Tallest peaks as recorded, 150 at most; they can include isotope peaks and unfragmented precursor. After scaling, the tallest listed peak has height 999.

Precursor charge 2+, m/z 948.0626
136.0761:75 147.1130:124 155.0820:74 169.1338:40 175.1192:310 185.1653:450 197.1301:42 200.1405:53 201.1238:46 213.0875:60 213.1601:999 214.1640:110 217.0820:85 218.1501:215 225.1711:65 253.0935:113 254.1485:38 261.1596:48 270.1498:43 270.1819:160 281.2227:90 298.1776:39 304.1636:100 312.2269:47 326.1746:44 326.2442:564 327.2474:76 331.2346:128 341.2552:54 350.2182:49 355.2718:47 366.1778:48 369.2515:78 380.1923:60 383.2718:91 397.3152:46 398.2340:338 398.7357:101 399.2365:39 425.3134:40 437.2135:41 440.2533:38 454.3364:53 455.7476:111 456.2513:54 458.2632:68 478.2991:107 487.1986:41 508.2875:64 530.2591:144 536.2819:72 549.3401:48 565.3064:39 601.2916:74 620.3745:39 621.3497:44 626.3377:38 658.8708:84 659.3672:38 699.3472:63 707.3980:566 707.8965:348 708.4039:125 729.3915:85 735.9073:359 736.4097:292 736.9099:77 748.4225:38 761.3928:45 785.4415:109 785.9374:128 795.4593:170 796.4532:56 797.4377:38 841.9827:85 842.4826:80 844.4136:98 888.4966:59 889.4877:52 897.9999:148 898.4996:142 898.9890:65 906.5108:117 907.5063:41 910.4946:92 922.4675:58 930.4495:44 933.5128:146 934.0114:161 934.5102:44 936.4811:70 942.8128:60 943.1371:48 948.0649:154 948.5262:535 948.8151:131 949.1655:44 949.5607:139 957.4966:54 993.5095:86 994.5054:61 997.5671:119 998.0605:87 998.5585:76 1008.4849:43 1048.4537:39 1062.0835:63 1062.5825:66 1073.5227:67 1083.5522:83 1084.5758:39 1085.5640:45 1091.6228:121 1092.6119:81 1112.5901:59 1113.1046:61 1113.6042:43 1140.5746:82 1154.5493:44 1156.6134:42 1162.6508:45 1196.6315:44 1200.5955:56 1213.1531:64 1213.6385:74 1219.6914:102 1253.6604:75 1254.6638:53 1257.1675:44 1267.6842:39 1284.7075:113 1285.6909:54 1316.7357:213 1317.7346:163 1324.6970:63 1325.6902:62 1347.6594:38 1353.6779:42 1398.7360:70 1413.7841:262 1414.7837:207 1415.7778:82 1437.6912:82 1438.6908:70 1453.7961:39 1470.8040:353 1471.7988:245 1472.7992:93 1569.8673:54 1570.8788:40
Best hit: IVLVGPPGAGKGTQAAFLAK [secure]
Modifications: none | Formula: C88H147N23O23 | Calculated monoisotopic mass: 1894.1040 Da | Error: +3.5 ppm | Intensity explained: 52% | Bond coverage: 15 of 19 | From protein: Adenylate kinase (adk, A0ABY6IA72) | Organism: Streptomyces peucetius | Measured neutral mass: 1894.111 Da
Fragment ions: {"147.1130": "y1", "218.1501": "y2", "331.2346": "y3", "478.2991": "y4", "549.3401": "y5", "620.3745": "y6", "906.5108": "y9", "1091.6228": "y11", "1162.6508": "y12", "1219.6914": "y13", "1316.7357": "y14", "658.8708": "y14(2+)", "1413.7841": "y15", "707.3980": "y15(2+)", "1470.8040": "y16", "735.9073": "y16(2+)", "1569.8673": "y17", "785.4415": "y17(2+)", "841.9827": "y18(2+)", "213.1601": "b2", "326.2442": "b3", "425.3134": "b4", "200.1405": "y2-H2O", "201.1238": "y2-NH3", "888.4966": "y9-H2O", "889.4877": "y9-NH3", "1453.7961": "y16-NH3", "185.1653": "a2", "397.3152": "a4", "948.0649": "precursor(2+)", "155.0820": "int(GP)", "254.1485": "int(VGP)", "261.1596": "int(FL)", "270.1819": "int(LVG)", "312.2269": "int(VLV)", "369.2515": "int(VLVG)", "380.1923": "int(PPGAG)", "508.2875": "int(PPGAGK)", "214.1640": "b2 isotope", "327.2474": "b3 isotope", "659.3672": "y14(2+) isotope", "707.8965": "y15(2+) isotope", "708.4039": "y15(2+) 2nd isotope", "736.4097": "y16(2+) isotope", "736.9099": "y16(2+) 2nd isotope", "785.9374": "y17(2+) isotope", "842.4826": "y18(2+) isotope", "907.5063": "y9 isotope", "1317.7346": "y14 isotope", "1414.7837": "y15 isotope", "1415.7778": "y15 2nd isotope", "1471.7988": "y16 isotope", "1472.7992": "y16 2nd isotope", "1570.8788": "y17 isotope"}

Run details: Source species: Streptomyces peucetius subsp. caesius. Cleavage enzyme: trypsin. Which instrument and fragmentation? Q Exactive HF and HCD.